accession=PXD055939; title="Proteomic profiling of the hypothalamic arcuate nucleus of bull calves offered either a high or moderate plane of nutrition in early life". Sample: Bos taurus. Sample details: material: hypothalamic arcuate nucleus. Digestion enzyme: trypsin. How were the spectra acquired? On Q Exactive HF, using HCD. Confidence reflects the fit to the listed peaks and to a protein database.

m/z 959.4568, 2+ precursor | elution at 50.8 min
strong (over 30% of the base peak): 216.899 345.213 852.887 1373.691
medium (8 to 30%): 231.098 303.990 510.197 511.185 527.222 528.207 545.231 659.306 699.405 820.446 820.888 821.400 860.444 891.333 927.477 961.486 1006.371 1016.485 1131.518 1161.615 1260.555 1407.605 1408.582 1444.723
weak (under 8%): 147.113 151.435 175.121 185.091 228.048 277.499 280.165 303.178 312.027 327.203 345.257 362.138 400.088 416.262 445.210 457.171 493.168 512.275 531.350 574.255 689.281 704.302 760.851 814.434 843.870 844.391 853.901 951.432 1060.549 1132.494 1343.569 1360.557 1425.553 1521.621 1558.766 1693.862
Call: GSNTNAPDTVTGNC[Carbamidomethyl]LLQR, 0.99
Calculated mass: 1916.9010 Da | Precursor error: -1.0 ppm | Share of listed intensity explained: 26% | Backbone bonds with an ion: 10 of 17 | From protein: Rabankyrin-5 (ANKFY1, A0A3Q1MD15) | Position in protein: 470-487 | Species: Bos taurus | Precursor neutral mass: 1916.899 Da
What each peak is: 175.12 (y1), 303.18 (y2), 416.26 (y3), 860.44 (y7), 961.49 (y8), 1060.55 (y9), 1161.62 (y10), 1373.69 (y12), 1444.72 (y13), 1558.77 (y14), 545.23 (b6), 821.40 (y15-H2O^2), 457.17 (b5-NH3), 527.22 (b6-H2O), 528.21 (b6-NH3)